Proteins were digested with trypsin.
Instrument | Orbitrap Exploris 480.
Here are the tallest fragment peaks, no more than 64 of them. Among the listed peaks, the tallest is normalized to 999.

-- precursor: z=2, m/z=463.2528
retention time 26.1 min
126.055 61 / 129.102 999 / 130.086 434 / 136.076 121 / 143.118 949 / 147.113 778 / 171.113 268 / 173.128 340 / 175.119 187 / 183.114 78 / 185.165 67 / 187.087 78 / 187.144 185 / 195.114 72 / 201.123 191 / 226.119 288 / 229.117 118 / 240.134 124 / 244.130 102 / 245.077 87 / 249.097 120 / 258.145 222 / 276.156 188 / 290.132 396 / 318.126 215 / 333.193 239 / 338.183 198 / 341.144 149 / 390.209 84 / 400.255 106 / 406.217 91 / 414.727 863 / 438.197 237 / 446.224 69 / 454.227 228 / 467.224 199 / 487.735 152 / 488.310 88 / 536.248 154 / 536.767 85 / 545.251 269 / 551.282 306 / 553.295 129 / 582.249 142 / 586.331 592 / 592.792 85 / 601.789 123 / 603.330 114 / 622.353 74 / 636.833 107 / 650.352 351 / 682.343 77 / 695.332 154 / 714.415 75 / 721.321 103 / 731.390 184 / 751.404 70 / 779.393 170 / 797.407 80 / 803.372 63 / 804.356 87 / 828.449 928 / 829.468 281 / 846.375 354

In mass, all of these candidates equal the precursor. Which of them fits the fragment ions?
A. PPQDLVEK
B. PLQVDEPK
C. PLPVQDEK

Best fit: A
Match counts for b and y ions: 12 for A, 6 for B and 6 for C.

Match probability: 0.99
Ion assignments:
129.10	y1-H2O+
130.09	y1-NH3+
147.11	y1+
195.11	b2+
258.15	y2-H2O+
276.16	y2+
341.14	int(PQD)
406.22	y7-NH3++
414.73	y7++
438.20	b4+
454.23	int(PQDL)
488.31	y4+
551.28	b5+
553.30	int(PQDLV)
603.33	y5+
622.35	a6+
650.35	b6+
682.34	int(PQDLVE)
731.39	y6+
751.40	a7+
779.39	b7+
828.45	y7+